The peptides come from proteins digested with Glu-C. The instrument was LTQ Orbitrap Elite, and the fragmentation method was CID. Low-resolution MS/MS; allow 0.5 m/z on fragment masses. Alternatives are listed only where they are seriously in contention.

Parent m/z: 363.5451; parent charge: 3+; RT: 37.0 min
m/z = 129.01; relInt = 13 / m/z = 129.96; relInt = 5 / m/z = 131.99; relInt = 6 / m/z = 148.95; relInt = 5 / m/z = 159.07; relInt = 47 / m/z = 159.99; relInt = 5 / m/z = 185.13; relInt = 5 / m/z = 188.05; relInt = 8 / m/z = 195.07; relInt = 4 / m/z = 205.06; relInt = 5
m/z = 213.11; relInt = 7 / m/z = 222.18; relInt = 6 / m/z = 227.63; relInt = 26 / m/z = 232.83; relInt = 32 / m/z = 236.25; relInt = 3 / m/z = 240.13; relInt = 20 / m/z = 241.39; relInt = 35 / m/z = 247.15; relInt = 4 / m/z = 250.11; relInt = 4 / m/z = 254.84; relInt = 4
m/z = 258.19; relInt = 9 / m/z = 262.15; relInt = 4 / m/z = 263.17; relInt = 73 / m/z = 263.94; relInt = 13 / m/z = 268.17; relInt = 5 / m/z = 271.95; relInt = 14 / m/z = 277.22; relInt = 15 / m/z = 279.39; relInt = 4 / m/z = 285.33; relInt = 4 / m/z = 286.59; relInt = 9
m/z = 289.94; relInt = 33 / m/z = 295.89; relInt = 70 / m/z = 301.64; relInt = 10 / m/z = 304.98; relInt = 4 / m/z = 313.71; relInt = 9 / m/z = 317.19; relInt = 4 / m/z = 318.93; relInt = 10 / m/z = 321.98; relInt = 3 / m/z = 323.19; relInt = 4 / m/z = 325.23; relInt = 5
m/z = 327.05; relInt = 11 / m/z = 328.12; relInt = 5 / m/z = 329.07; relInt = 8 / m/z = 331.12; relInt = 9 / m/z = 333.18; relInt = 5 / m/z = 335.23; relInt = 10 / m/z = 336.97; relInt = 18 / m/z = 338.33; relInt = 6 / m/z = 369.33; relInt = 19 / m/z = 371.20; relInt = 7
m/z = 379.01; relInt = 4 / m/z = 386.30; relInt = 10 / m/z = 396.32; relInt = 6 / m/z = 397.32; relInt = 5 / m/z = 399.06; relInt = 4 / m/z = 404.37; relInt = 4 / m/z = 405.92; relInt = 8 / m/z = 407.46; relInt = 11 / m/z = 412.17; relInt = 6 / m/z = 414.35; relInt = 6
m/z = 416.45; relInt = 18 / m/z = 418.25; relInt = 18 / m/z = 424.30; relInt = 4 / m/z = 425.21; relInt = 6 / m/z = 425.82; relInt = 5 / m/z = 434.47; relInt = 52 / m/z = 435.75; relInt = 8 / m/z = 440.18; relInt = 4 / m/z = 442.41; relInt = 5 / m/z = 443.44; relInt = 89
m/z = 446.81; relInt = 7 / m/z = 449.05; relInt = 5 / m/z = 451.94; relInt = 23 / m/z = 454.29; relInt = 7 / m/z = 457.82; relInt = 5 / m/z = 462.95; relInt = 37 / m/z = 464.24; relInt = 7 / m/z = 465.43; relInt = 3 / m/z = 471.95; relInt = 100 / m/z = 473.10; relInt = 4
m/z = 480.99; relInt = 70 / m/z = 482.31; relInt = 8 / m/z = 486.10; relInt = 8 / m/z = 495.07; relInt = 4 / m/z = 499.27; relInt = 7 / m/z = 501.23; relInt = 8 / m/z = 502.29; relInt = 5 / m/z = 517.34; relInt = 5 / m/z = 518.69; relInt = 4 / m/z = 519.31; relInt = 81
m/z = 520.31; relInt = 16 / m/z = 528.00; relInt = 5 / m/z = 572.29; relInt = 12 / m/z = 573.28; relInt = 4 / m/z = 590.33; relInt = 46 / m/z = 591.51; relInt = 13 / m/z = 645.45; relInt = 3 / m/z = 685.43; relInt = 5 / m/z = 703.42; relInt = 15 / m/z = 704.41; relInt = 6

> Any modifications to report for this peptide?
Nope.

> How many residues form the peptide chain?
Length: 9 residues.

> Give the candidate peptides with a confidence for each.
KEKLATRGW (high, 99%)

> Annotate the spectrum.
y1 = 205.06, y2 = 262.15, y3 = 418.25, y4 = 519.31, y5 = 590.33, y5^2 = 295.89, y6 = 703.42, y7^2 = 416.45, y8^2 = 480.99, b2 = 258.19, b3 = 386.30, b4 = 499.27, b2-H2O = 240.13, b3-NH3 = 369.33, immonium W = 159.07, y4 M+1 = 520.31, y5 M+1 = 591.51, y6 M+1 = 704.41

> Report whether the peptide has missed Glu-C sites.
1 skipped, after E2.